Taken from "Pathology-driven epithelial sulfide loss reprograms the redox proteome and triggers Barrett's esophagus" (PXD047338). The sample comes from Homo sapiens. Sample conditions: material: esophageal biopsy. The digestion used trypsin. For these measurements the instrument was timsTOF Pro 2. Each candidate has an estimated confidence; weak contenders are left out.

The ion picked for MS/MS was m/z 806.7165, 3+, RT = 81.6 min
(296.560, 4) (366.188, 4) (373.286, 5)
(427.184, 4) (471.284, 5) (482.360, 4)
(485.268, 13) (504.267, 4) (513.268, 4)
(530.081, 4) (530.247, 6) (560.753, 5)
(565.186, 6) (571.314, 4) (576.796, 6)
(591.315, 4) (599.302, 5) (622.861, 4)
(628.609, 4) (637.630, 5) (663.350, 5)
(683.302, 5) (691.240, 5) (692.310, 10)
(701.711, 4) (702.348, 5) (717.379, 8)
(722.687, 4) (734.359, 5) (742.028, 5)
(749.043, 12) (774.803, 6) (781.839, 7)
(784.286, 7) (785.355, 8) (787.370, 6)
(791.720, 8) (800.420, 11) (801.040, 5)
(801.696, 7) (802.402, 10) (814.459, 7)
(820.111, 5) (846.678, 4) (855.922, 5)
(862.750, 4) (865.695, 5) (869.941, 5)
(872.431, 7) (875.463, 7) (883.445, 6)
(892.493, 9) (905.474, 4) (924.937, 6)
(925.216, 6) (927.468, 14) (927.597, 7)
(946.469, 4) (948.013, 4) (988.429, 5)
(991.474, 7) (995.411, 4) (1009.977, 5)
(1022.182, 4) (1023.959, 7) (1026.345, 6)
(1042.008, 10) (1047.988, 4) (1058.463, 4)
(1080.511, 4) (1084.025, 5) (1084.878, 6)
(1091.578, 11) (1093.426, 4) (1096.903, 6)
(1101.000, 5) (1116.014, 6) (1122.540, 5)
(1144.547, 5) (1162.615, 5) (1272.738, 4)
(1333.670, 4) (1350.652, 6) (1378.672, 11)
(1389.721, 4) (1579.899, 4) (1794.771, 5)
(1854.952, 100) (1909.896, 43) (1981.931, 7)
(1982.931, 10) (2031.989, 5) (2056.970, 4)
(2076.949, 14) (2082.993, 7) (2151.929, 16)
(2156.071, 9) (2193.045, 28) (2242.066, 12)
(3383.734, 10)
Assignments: {"1091.58": "y9+", "1162.62": "y10+ +A", "927.47": "y16++", "2082.99": "y18+ +DN", "1042.01": "y18++", "565.19": "b5+", "1093.43": "b10+", "869.94": "y15-H2O++"}
Top candidate: STM[+15.9949]DNPTTTQYASLM[+15.9949]HSFILK [fairly confident, 90%]
Mass error: +1.4 ppm
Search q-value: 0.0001
Source protein: Dynein light chain roadblock-type 1 (DYNLRB1, Q9NP97)
Observed mass: 2417.128 Da
Residues the ladder does not order: S1-M3, D4-N5, P6-Q10, S13-K21